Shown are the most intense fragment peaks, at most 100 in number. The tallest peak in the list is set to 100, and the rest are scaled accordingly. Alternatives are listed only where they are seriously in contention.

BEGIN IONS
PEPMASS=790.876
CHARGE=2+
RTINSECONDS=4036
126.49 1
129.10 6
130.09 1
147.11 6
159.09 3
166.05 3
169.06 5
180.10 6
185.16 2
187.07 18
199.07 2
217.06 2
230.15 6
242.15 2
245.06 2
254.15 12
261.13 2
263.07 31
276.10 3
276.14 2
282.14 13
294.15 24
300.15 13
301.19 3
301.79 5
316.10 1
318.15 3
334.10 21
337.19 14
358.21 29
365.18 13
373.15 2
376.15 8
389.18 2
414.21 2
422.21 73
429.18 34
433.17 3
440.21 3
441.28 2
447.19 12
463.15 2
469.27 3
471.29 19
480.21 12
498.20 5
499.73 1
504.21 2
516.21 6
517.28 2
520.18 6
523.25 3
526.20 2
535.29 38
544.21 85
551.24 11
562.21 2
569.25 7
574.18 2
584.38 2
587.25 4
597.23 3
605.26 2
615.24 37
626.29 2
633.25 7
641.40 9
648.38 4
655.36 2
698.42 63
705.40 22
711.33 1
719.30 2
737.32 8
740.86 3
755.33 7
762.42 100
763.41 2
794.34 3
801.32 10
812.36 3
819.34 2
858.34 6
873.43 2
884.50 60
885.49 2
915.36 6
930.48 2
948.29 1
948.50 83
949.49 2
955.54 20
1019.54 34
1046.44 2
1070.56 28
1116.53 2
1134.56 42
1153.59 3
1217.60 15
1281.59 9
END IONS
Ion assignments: y8 (762.42), b5-H2O (544.21), y9 (948.50), y4 (422.21), y8-CH4SO (698.42), y9-CH4SO (884.50), y11 (1134.56), y5 (535.29), b6-H2O (615.24), y10 (1019.54), b4-H2O (429.18), int(M[+15.9949]D) (263.07), y4-CH4SO (358.21), y11-CH4SO (1070.56), y2 (294.15), y7 (705.40), int(M[+15.9949]DA) (334.10), y10-CH4SO (955.54), y5-CH4SO (471.29), b2 (187.07), y12-CH4SO (1217.60), b3-H2O (282.14), b3 (300.15), y3 (365.18), b4 (447.19), b7-H2O (801.32), y7-CH4SO (641.40), y12 (1281.59), int(IM[+15.9949]D) (376.15), b6 (633.25), b6-CH4SO (569.25), b9-H2O (915.36), y1-H2O (129.10), y1 (147.11), y2-CH4SO (230.15), b8-H2O (858.34), b2-H2O (169.06), y6 (648.38), int(GIM[+15.9949]) (318.15), int(GAM[+15.9949]) (276.10), y3-CH4SO (301.19), b8-CH4SO (812.36), Imm-W (159.09), int(GIM[+15.9949]D) (433.17), y6-CH4SO (584.38), y2-H2O (276.14), int(IM[+15.9949]) (261.13), b7 (819.34), int(DAW) (373.15), b5 (562.21), int(IGA) (242.15), a6 (605.26), int(IGAM[+15.9949]) (389.18), int(WGGI) (414.21), y1-NH3 (130.09)
Leading candidate: EGIM[+15.9949]DAWGGIIGAM[+15.9949]K
Reliability: almost certain, 99%
PTMs: oxidation on M4 and oxidation on M14; Molecular formula: C68H109N17O22S2; Monoisotopic mass: 1579.7375 Da; Backbone bonds with an ion: 13 of 14; Source protein: Importin-95 (SMACR_05454, A0A8S8ZI08); Position in protein: 760-774; Measured neutral mass: 1579.737 Da; Order not shown by the fragments: E1-G2

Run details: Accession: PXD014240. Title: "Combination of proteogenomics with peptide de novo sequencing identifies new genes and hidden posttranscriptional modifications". The sample under study is from Sordaria macrospora. Digest: trypsin.